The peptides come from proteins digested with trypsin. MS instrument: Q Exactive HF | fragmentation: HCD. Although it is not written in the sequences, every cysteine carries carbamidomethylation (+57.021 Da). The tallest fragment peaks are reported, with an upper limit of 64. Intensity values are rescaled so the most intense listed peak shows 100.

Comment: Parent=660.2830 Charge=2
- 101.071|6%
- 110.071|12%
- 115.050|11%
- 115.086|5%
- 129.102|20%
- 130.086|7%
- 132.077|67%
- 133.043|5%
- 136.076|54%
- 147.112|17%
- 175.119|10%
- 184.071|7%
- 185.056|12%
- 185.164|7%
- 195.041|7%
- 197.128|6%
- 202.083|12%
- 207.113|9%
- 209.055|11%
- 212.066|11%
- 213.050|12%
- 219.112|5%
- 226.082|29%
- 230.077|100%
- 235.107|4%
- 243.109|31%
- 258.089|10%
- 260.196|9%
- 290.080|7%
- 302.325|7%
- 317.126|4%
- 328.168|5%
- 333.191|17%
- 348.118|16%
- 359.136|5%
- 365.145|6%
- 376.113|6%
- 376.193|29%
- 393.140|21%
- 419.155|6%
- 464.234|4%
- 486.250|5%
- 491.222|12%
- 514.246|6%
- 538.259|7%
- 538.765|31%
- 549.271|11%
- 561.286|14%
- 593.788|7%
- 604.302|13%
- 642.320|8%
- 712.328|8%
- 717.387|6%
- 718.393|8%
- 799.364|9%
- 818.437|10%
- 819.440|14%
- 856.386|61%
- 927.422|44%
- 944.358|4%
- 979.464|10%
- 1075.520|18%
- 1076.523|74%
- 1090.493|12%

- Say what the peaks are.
  147.112,y1 +K
260.196,y2 +I
549.271,y4 +CE
712.328,y5 +Y
799.364,y6 +S
856.386,y7 +G
927.422,y8 +A
1090.493,y9 +Y
230.077,b2 +DN
393.140,b3 +Y
129.102,y1-H2O
130.086,y1-NH3
212.066,b2-H2O
213.050,b2-NH3
376.113,b3-NH3
202.083,a2
365.145,a3
133.043,imm(C(cam))
136.076,imm(Y)

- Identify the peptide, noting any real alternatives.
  {"DNYAGSYCEIK": "99%"}
Probable co-eluting peptide: NQPCTLIDGSGR (2+), giving y1 175.119, b2 243.109, y4 376.193, y5 491.222, y6 604.302, y7 717.387, y8 818.437, y10 1075.520